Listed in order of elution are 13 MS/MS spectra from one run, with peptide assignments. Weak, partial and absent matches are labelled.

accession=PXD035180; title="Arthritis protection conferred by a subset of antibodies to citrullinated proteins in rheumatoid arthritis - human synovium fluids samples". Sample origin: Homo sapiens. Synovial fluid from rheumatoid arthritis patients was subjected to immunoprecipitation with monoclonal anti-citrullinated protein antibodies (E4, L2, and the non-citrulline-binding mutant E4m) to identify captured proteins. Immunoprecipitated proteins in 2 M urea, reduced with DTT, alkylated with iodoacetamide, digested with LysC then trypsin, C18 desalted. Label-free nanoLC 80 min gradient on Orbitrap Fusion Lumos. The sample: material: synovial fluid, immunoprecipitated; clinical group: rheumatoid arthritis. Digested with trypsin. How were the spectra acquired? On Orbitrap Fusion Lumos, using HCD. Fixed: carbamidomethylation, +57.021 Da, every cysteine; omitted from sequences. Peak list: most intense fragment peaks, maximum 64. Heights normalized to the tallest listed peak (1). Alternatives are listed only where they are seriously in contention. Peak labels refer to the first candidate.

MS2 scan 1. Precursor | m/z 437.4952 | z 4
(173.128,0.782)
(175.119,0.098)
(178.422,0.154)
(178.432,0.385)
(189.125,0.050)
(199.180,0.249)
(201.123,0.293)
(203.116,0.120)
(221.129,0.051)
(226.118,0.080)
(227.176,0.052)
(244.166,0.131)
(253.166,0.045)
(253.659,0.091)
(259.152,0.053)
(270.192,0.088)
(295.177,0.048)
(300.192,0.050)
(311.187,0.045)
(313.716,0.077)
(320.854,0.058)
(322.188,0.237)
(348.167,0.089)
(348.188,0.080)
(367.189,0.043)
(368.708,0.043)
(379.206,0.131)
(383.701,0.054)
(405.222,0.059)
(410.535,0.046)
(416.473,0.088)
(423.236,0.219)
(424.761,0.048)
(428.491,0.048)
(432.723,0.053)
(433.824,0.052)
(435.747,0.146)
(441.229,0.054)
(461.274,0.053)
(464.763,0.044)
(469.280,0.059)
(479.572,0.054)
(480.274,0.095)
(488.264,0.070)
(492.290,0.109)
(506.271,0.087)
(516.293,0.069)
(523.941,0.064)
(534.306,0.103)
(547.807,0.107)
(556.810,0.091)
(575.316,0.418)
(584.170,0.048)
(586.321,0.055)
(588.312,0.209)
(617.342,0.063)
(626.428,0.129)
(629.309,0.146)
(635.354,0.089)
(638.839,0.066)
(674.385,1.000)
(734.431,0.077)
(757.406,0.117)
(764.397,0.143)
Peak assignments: y2 at 244.17 | y4 at 469.28 | y5 at 629.31 | y6 at 757.41 | y6++ at 379.21 | y7++ at 435.75 | y8++ at 492.29 | y9++ at 556.81 | y10+++ at 405.22 | b2 at 270.19 | b4 at 534.31 | b5 at 635.35 | b6 at 764.40 | y9-H2O++ at 547.81 | b2-NH3 at 253.17 | b4-H2O at 516.29 | b5-H2O at 617.34
Best match: LRYTTEIIKCPQPK [99%]

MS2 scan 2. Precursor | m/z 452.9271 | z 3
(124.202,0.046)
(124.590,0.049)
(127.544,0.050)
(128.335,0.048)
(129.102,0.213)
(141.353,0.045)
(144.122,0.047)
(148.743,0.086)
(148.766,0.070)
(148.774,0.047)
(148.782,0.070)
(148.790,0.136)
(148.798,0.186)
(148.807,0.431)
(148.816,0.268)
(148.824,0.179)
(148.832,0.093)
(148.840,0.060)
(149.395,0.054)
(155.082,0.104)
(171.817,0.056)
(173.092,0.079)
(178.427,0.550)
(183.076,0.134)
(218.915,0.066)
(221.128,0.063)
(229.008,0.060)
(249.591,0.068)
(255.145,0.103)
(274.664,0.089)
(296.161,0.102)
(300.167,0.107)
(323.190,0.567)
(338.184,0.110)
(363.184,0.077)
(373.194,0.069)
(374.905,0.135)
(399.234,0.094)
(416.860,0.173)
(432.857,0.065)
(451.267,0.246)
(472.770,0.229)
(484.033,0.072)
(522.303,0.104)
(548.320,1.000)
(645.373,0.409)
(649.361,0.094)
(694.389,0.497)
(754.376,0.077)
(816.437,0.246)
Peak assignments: y2 at 338.18 | y3 at 451.27 | y4 at 548.32 | y4++ at 274.66 | y5 at 645.37 | y5++ at 323.19 | y7 at 816.44 | y8++ at 472.77 | y9++ at 522.30 | b2-H2O at 183.08 | b3-H2O at 296.16 | b7-H2O at 694.39 | a2 at 173.09 | int. KGN at 300.17 | int. VKGN at 399.23
Best match: EALVKGNPPIYR [99%]

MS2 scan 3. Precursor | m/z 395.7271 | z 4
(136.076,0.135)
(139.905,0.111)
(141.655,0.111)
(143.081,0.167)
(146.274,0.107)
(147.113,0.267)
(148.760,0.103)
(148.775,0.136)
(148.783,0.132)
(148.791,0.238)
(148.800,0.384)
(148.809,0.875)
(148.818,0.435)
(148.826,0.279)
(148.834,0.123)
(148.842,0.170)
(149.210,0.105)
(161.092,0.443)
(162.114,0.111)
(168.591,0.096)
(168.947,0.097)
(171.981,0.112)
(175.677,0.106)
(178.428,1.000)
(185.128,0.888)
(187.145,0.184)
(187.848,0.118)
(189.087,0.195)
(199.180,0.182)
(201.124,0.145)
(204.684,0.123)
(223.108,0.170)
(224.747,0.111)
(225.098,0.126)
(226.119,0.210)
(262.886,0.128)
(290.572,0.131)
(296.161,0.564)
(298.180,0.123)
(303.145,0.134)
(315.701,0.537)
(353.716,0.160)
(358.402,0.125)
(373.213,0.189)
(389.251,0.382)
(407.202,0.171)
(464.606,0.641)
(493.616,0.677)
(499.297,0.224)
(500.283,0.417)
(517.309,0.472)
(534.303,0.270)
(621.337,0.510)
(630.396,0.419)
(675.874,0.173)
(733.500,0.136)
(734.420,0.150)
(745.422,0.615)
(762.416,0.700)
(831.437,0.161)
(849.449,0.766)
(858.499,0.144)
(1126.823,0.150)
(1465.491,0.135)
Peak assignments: y1 at 147.11 | y3 at 389.25 | y4 at 517.31 | y5 at 630.40 | y5++ at 315.70 | y6 at 745.42 | y6++ at 373.21 | y7 at 858.50 | y11+++ at 464.61 | y12+++ at 493.62 | b2 at 189.09 | b5 at 621.34 | y4-H2O at 499.30 | y4-NH3 at 500.28 | a2 at 161.09 | int. SYR at 407.20 | int. YRLT at 534.30 | immonium Y at 136.08
Best match: TSYRLTLDIQNKK [99%]

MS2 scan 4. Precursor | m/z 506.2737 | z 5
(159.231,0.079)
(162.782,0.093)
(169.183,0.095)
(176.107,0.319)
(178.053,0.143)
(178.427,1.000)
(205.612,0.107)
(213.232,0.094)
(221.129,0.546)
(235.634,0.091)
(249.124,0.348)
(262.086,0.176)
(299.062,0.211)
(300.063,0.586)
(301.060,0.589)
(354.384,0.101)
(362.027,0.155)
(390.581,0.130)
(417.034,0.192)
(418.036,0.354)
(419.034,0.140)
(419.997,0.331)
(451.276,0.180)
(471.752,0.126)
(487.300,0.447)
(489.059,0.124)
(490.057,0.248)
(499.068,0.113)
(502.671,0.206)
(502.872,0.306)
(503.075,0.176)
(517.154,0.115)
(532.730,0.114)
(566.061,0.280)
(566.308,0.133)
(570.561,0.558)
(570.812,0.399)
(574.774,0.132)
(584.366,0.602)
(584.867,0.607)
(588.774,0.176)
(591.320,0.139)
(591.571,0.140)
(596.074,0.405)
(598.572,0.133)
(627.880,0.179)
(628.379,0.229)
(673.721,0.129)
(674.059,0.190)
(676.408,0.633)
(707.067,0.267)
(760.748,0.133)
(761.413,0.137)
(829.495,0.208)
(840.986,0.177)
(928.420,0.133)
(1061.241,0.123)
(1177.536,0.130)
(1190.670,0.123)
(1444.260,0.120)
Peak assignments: y4 at 487.30 | y7 at 829.50 | y10++ at 584.37 | y11++ at 627.88 | y12++ at 676.41 | y12+++ at 451.28 | y15++ at 840.99 | y19+++ at 707.07 | b2 at 249.12 | b10++ at 588.77 | a2 at 221.13 | precursor-H2O^5 at 502.67 | precursor-NH3^5 at 502.87 | precursor-NH3^5 isotope at 503.08 | y10++ isotope at 584.87 | y11++ isotope at 628.38
Best match: FTCTVTHTDLPSPLKQTISRPK [90%]

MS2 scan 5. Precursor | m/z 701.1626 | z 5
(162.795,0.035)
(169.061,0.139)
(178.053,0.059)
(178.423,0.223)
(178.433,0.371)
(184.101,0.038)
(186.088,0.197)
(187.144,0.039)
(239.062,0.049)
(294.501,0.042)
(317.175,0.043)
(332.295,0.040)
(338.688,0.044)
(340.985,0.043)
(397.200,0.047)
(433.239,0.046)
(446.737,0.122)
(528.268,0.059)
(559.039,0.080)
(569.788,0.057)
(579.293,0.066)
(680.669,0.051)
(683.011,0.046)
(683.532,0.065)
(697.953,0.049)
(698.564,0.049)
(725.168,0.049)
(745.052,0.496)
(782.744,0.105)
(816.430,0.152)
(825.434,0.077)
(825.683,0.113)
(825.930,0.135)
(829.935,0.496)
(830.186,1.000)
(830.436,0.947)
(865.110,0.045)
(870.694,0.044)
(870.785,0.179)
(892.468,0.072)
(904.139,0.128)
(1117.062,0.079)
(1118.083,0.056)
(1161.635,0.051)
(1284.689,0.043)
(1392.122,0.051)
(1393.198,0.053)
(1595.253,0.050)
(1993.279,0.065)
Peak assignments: y10 at 1161.64 | y19++ at 1117.06 | y19+++ at 745.05 | y20+++ at 782.74 | y21+++ at 816.43 | y22+++ at 870.79 | b2 at 186.09 | b7++ at 397.20 | b8 at 892.47 | b8++ at 446.74 | b9++ at 528.27 | b2-NH3 at 169.06 | b10-H2O++ at 569.79
Best match: GQPREPQVYTLPPSREEM[Oxidation]TKNQVSLTCLVK [60%]

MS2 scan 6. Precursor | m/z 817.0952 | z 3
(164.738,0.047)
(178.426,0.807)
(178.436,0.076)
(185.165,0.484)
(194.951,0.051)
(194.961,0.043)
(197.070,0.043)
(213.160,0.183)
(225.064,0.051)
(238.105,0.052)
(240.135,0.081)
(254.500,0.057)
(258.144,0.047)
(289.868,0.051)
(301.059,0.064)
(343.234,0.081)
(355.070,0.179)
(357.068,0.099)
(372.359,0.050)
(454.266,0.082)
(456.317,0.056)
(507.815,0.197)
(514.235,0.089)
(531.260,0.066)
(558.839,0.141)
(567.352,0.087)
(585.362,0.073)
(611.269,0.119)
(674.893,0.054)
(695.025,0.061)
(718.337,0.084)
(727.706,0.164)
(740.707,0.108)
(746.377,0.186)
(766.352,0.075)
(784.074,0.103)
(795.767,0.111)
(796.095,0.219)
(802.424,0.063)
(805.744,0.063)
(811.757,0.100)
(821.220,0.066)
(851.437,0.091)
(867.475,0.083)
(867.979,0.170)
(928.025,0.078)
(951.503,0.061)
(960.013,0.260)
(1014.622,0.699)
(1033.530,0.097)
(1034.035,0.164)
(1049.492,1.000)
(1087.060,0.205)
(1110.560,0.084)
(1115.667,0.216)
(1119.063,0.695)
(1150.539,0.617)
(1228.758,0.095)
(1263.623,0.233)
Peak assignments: y9 at 1014.62 | y9++ at 507.82 | y10 at 1115.67 | y11 at 1228.76 | y15++ at 867.48 | y17++ at 960.01 | y18++ at 1033.53 | y20++ at 1119.06 | y20+++ at 746.38 | y21+++ at 784.07 | b2 at 213.16 | b5 at 531.26 | y17-NH3++ at 951.50 | y20-CH4SO++ at 1087.06 | y20-NH3++ at 1110.56 | b5-NH3 at 514.24 | a2 at 185.17 | precursor-CH4SO+++ at 795.77 | precursor-CH4SO+++ isotope at 796.10 | y15++ isotope at 867.98 | y18++ isotope at 1034.04
Best match: VIGNM[Oxidation]GQTM[Oxidation]EQLTPELKSSILK [90%]

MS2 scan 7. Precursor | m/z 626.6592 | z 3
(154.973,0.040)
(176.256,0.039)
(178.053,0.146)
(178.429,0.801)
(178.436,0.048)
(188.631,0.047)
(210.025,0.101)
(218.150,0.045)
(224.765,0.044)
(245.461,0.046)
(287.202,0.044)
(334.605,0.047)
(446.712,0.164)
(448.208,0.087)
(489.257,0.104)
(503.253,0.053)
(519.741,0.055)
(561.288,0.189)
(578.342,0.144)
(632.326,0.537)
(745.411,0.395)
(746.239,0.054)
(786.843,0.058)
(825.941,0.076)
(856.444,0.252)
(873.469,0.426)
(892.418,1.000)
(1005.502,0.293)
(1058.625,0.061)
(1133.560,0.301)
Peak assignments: y2 at 218.15 | y4 at 448.21 | y5 at 561.29 | y6 at 632.33 | y7 at 745.41 | y8 at 873.47 | b7 at 892.42 | b7++ at 446.71 | b8 at 1005.50 | b8++ at 503.25 | b9 at 1133.56 | y8-NH3 at 856.44
Best match: YRITENDIQIALDDAK [90%]

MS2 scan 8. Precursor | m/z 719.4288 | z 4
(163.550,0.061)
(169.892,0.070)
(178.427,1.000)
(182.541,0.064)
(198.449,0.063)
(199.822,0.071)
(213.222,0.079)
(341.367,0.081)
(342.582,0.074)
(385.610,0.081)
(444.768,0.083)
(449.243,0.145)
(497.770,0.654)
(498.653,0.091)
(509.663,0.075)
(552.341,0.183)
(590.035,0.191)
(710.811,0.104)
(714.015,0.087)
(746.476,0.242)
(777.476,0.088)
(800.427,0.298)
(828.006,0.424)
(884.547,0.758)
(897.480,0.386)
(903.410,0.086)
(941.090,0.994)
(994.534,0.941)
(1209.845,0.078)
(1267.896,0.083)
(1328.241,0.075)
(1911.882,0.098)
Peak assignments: y7 at 800.43 | y8 at 897.48 | y8++ at 449.24 | y9 at 994.53 | y9++ at 497.77 | b14++ at 746.48 | b15++ at 828.01 | b15+++ at 552.34 | b16++ at 884.55 | b16+++ at 590.04 | b17++ at 941.09
Best match: TISKIKGLVRAPQVYILPPPAEQLSR [60%]

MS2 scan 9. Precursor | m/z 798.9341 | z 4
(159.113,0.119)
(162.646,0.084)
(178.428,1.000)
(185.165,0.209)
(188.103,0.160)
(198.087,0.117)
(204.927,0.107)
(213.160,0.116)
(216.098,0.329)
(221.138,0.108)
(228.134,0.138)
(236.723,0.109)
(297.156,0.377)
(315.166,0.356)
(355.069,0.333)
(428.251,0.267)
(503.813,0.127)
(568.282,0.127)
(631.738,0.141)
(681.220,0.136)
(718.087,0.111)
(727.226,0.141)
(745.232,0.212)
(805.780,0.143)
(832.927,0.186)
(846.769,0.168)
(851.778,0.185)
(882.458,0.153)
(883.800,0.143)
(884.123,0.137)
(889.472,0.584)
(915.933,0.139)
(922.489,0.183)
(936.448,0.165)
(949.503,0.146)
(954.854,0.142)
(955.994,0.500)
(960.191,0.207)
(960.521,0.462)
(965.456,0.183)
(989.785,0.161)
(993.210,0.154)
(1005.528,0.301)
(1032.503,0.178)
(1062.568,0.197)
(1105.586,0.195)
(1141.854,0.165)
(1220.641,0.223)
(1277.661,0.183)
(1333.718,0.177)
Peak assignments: y14++ at 832.93 | y15++ at 882.46 | y16++ at 955.99 | y17++ at 1005.53 | y19++ at 1105.59 | y22+++ at 851.78 | y23++ at 1333.72 | y23+++ at 889.47 | y24+++ at 922.49 | y25+++ at 960.19 | y26+++ at 993.21 | b2 at 216.10 | b3 at 315.17 | b4 at 428.25 | b2-H2O at 198.09 | b3-H2O at 297.16 | a2 at 188.10 | int. VL-CO at 185.17 | int. VL at 213.16 | int. LN at 228.13 | y25+++ isotope at 960.52
Best match: NTVLVLNTQSLVFVQTDKPM[Oxidation]YKPGQTVR [90%]

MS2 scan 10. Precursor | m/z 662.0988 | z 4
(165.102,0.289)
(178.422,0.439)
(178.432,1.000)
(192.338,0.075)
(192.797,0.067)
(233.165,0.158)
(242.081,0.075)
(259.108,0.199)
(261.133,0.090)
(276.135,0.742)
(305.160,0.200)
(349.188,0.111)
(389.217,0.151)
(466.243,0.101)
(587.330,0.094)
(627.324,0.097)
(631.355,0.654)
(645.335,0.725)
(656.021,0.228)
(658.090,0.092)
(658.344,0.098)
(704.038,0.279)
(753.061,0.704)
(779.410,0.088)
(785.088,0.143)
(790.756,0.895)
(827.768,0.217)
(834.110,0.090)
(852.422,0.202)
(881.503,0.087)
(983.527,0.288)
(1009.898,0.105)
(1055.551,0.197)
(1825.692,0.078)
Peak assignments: y4 at 466.24 | y8 at 852.42 | y18++ at 983.53 | y18+++ at 656.02 | y20++ at 1055.55 | y20+++ at 704.04 | y21+++ at 753.06 | y22+++ at 790.76 | b2 at 276.14 | b3 at 389.22 | b2-NH3 at 259.11
Best match: FQLFGSPSGQKDLLFKDSAIGFSR [90%]

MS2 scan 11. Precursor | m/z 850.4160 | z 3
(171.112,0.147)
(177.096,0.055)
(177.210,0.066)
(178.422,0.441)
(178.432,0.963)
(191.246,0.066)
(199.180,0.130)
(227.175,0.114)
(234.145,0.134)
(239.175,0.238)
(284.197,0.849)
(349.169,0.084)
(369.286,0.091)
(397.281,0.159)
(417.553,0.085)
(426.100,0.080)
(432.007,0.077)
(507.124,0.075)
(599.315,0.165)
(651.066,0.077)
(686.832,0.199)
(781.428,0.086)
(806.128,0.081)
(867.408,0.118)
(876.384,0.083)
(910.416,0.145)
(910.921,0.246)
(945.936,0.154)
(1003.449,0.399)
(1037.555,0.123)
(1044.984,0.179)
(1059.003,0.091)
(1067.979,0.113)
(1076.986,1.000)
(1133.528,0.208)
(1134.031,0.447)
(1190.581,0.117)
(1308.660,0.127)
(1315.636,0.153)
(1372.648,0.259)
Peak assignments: y2 at 234.15 | y3 at 349.17 | y5 at 599.32 | y12 at 1315.64 | y13 at 1372.65 | y13++ at 686.83 | y17++ at 910.42 | y18++ at 945.94 | y19++ at 1003.45 | y20++ at 1076.99 | y21++ at 1133.53 | b2 at 171.11 | b3 at 284.20 | b4 at 397.28 | y13-CH4SO at 1308.66 | y20-CH4SO++ at 1044.98 | y20-H2O++ at 1067.98 | a4 at 369.29 | int. LL-CO at 199.18 | int. LL at 227.18 | y17++ isotope at 910.92 | y21++ isotope at 1134.03
Best match: GLLIFDASSSWGPQM[Oxidation]SASVHLDSK [90%]

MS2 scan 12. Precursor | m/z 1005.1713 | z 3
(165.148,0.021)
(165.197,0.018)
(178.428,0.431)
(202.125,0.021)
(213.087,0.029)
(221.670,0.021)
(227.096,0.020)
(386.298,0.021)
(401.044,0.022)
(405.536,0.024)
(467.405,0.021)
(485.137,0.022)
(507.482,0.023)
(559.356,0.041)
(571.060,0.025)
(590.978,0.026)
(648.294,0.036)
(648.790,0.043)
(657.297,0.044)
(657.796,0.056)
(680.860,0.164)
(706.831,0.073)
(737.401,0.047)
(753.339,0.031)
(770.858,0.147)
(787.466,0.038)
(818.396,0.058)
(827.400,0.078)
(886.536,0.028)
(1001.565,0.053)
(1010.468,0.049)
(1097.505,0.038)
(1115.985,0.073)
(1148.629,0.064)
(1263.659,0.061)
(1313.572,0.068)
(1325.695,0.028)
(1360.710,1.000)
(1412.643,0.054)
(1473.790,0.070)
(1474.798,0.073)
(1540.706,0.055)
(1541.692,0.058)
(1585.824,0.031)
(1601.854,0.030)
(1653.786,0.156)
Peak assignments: y5 at 559.36 | y7 at 787.47 | y8 at 886.54 | y9 at 1001.57 | y10 at 1148.63 | y11 at 1263.66 | y12 at 1360.71 | y12++ at 680.86 | y13 at 1473.79 | y13++ at 737.40 | y14 at 1601.85 | b8 at 1010.47 | b9 at 1097.51 | b11 at 1313.57 | b11++ at 657.30 | b12 at 1412.64 | b12++ at 706.83 | b13 at 1540.71 | b13++ at 770.86 | b14 at 1653.79 | b14++ at 827.40 | b11-H2O++ at 648.29 | b14-H2O++ at 818.40 | int. PD at 213.09 | b11-H2O++ isotope at 648.79 | b11++ isotope at 657.80 | y13 isotope at 1474.80
Best match: YNRQSM[Oxidation]TLSSEVQIPDFDVDLGTILR [90%]

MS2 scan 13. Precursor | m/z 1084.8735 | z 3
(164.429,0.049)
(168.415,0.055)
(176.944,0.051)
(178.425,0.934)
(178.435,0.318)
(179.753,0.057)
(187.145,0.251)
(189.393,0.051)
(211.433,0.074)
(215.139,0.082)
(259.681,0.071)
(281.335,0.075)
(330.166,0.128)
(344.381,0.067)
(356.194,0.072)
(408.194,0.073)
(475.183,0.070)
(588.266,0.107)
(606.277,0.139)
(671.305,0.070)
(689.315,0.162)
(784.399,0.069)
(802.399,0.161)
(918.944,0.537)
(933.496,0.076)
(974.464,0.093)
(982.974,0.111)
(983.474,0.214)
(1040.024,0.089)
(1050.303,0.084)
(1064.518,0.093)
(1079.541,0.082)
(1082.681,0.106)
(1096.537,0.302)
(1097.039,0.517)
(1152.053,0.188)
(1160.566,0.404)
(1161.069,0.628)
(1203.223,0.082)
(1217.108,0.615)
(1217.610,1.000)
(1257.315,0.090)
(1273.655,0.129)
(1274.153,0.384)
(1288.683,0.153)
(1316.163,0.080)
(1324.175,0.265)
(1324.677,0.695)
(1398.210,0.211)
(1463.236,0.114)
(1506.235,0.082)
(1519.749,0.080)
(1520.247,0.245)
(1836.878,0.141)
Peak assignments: y3 at 408.19 | y14 at 1836.88 | y14++ at 918.94 | y15++ at 982.97 | y17++ at 1096.54 | y18++ at 1160.57 | y19++ at 1217.11 | y20++ at 1273.66 | y21++ at 1324.18 | y24++ at 1519.75 | b2 at 215.14 | b3 at 330.17 | b5 at 606.28 | b8 at 933.50 | b11 at 1288.68 | y15-NH3++ at 974.46 | y18-NH3++ at 1152.05 | b5-H2O at 588.27 | b6-H2O at 689.32 | b7-H2O at 802.40 | a2 at 187.15 | int. IQN at 356.19 | y15++ isotope at 983.47 | y17++ isotope at 1097.04 | y18++ isotope at 1161.07 | y19++ isotope at 1217.61 | y20++ isotope at 1274.15 | y21++ isotope at 1324.68 | y24++ isotope at 1520.25
Best match: TLDEFTIIQNLQPQYQFRDYFIATCK [90%]